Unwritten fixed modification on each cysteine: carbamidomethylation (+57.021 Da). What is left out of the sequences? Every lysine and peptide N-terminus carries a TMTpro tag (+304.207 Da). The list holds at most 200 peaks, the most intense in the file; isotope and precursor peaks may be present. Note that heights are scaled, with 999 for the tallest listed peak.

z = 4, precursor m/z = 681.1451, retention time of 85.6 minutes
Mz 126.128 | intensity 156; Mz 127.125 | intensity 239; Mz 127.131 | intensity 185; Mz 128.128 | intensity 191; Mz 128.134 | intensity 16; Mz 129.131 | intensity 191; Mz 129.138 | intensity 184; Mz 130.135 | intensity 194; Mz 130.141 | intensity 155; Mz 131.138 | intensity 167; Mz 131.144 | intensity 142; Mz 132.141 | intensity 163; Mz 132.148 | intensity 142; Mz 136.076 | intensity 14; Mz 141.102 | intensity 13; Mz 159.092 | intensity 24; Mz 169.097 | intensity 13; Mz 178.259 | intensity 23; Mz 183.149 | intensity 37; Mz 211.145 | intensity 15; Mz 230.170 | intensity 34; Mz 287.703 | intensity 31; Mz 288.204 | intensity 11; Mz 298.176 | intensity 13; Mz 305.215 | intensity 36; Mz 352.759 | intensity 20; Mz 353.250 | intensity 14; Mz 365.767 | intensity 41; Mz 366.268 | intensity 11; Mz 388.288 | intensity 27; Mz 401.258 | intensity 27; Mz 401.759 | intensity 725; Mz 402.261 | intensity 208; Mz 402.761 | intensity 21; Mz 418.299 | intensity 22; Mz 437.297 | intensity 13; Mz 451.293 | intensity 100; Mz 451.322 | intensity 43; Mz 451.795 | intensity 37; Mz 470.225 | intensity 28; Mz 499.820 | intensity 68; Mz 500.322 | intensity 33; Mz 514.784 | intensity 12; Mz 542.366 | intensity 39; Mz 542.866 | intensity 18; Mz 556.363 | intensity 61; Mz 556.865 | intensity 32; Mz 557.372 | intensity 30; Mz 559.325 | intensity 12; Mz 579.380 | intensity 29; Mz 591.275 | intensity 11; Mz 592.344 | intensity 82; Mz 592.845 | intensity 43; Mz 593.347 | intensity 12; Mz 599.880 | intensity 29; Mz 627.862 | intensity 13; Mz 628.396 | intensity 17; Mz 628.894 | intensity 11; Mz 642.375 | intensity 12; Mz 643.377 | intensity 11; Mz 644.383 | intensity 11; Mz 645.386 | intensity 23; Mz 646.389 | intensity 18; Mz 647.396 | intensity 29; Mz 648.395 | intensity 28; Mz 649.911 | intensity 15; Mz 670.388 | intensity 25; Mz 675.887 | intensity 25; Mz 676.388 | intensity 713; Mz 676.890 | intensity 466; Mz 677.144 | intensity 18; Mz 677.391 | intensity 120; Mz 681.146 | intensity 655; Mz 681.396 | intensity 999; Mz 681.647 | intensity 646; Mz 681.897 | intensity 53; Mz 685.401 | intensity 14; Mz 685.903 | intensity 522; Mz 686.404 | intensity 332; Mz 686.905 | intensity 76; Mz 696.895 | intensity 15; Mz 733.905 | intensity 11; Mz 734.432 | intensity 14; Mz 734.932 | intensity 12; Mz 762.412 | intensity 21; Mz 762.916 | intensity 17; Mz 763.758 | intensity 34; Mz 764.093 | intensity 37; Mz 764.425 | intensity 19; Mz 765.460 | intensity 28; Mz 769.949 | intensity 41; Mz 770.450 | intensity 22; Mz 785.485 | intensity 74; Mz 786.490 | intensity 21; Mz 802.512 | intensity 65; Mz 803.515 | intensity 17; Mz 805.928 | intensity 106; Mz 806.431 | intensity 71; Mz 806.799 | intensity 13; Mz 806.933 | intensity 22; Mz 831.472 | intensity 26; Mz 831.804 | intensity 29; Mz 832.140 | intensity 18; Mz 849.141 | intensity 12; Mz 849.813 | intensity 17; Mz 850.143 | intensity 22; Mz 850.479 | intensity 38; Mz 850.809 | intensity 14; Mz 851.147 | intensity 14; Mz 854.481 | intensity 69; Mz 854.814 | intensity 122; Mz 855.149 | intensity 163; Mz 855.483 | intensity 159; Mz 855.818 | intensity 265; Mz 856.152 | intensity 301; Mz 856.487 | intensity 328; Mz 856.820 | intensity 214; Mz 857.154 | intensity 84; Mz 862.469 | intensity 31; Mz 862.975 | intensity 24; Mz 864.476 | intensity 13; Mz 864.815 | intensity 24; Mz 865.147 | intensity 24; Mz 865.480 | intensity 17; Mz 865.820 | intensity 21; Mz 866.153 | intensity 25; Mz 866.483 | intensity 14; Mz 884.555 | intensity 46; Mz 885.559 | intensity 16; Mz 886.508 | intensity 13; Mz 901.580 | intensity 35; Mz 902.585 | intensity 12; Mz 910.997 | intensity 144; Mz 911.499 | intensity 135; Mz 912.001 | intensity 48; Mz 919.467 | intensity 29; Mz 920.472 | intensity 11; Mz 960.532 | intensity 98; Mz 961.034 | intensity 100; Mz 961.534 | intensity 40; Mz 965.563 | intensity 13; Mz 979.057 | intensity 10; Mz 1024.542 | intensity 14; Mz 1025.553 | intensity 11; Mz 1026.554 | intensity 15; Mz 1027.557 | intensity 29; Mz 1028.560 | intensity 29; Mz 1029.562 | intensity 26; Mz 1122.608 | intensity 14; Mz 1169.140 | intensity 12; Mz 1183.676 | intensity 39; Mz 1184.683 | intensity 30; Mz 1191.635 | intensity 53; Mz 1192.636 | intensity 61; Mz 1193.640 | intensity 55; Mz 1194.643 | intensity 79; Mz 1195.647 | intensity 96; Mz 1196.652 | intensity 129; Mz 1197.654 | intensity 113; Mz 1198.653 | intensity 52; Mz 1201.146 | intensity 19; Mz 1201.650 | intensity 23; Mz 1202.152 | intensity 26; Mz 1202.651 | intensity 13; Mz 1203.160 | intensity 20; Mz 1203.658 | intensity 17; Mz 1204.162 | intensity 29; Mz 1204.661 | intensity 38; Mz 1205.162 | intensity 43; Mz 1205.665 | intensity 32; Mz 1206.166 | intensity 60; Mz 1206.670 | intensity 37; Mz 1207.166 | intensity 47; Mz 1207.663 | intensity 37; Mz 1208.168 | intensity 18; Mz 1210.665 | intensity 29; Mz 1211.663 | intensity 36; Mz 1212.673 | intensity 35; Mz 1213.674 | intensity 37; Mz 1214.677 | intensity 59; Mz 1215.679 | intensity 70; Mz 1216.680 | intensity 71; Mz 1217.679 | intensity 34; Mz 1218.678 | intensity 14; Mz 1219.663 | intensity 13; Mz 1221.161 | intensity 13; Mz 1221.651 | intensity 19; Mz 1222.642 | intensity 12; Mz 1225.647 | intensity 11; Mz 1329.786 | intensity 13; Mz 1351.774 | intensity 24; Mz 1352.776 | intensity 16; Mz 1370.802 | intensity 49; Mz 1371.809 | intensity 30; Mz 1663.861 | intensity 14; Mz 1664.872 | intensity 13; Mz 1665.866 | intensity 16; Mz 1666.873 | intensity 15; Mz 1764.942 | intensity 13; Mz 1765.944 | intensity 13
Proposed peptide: none found
Precursor neutral mass: 2720.551 Da

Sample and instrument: The sample material stems from Mus musculus. The sample: material: heart. Enzymatic digestion was performed using trypsin. The measurements used Orbitrap Fusion Lumos as the mass spectrometer and HCD for fragmentation.